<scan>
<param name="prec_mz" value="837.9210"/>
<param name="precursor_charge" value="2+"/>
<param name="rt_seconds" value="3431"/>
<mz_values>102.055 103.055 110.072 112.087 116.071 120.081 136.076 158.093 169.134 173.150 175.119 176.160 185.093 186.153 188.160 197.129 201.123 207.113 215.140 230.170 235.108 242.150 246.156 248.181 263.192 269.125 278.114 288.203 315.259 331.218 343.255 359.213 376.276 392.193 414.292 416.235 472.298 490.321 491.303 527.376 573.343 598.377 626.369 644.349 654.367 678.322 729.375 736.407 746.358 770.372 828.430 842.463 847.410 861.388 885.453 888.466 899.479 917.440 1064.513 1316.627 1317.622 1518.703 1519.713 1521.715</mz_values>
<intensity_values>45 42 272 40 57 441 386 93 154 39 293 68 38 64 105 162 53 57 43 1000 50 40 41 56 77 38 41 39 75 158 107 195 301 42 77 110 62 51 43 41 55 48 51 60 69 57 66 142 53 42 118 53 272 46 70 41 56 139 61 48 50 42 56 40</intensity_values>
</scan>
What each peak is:
175.119  y1 +R
847.410  y7
1316.627  y12
359.213  b1 +[TMT6plex]-E
416.235  b2 +G
626.369  b4 +PL
828.430  b6 +SD
885.453  b7 +G
158.093  y1-NH3
392.193  y3-NH3
331.218  a1
598.377  a4
102.055  imm. E
112.087  imm. R-NH3
120.081  imm. F
230.170  intact tag
1317.622  y12 isotope
Peptide call: [TMT6plex]-EGPLSDGFSFFSR
ID confidence: very high, 99%
Modifications: a TMT 6/10/11-plex tag on the N-terminus
Chemical formula: C74[13C]4H112N17[15N]O23
Calculated mass: 1673.8252 Da
Mass error: +1.3 ppm
Matched intensity: 45%
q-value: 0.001
Protein match: Rab interacting lysosomal protein-like 1 (Rilpl1, A0A0G2JFP1)
Measured neutral mass: 1673.827 Da
Residues whose order the peaks leave open: P3-L4, S5-D6, F8-S12

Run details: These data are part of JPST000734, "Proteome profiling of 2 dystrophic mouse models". This one is from Mus musculus. Conditions of this sample: strain: C57BL/6 background; material: tibialis anterior muscle; health: mixed: healthy and Duchenne muscular dystrophy models; time: 16 weeks of age; multiplexed genotypes: wild type, mdx, mdx52 (3 mice each); fraction: IEF fraction 32. The protease here was trypsin. The mass spectrometer used was Q Exactive, with HCD as the fragmentation method.